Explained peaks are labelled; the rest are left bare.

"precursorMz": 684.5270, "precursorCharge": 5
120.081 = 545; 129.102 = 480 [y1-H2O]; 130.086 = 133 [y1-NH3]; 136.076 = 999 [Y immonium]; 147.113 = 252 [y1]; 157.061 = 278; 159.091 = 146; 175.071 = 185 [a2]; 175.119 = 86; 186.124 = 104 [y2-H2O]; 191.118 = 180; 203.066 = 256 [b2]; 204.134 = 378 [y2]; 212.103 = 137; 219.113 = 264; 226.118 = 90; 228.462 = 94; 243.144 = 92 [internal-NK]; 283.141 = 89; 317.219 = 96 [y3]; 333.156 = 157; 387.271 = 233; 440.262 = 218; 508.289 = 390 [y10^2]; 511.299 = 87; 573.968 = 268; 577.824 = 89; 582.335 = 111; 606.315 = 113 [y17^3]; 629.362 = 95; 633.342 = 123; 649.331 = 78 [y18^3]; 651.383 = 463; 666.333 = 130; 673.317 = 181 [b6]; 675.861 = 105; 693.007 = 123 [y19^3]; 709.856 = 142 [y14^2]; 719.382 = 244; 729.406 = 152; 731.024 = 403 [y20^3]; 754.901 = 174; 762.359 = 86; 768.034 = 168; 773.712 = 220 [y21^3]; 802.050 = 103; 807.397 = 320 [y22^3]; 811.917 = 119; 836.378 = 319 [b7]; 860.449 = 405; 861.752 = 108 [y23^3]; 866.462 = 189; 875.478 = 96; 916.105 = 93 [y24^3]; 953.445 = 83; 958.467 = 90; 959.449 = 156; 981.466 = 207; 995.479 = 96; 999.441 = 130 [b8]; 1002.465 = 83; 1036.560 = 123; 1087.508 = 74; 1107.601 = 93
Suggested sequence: SDVNKEYYTQNMEREISNSDGTRPVGMLGK
Match confidence: 0.99
Next best: none
Modified residues: none | Calculated mass: 3417.5929 Da | Precursor mass error: +1.7 ppm | Matched intensity: 45% | Cleavages seen: 14 of 29 | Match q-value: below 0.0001 | Stretches of unproven order: S1-D2, V3-E6, R14-I16, S17-D20, G21-M27

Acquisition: Taxonomy: Homo sapiens. Experimental condition: strain: HEK-293T; material: nuclear extract; extract: mNeonGreen-Trap immunoprecipitation. Digestion enzyme: trypsin. Peptides were fragmented with HCD and the spectra were recorded on Orbitrap Exploris 480.